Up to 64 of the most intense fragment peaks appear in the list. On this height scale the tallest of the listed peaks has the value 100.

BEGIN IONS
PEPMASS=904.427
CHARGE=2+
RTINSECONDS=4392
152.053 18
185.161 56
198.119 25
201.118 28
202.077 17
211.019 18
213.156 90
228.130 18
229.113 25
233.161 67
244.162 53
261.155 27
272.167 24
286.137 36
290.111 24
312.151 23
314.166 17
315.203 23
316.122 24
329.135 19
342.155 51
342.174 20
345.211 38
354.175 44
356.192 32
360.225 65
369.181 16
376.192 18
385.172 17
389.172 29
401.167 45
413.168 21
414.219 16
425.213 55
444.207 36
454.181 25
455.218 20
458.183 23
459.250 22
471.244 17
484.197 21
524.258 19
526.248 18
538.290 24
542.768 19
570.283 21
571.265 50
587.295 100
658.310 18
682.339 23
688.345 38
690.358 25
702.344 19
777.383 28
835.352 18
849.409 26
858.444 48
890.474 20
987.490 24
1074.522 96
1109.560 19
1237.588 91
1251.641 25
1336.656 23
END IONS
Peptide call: DLGDAVYSEGLTPMSPR
Conf.: 99%
Molecular formula: C77H122N20O28S
Explained intensity: 29%
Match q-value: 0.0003
Protein: Major capsid protein (gp32, A9J7B7)
Residues: 187-203
Order not shown by the fragments: D1-G3, G10-L11, P13-S15, P16-R17
Identified fragments: 272.167 is y2 | 286.137 is b3 | 342.174 is y3-NH3 | 401.167 is b4 | 571.265 is b6 | 587.295 is y5 | 688.345 is y6 | 858.444 is y8 | 987.490 is y9 | 1074.522 is y10 | 1237.588 is y11 | 1336.656 is y12

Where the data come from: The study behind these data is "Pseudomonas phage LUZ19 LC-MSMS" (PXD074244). Taxon: Pseudomonas phage LUZ19. Proteomic characterisation of purified virions of the lytic Pseudomonas aeruginosa phage LUZ19, done alongside cryo-electron microscopy of the virion structure and cryo-electron tomography of its attachment to host cells. A single sample was analysed to identify the virion proteins. Protein cleavage by trypsin. The instrument used was impact II.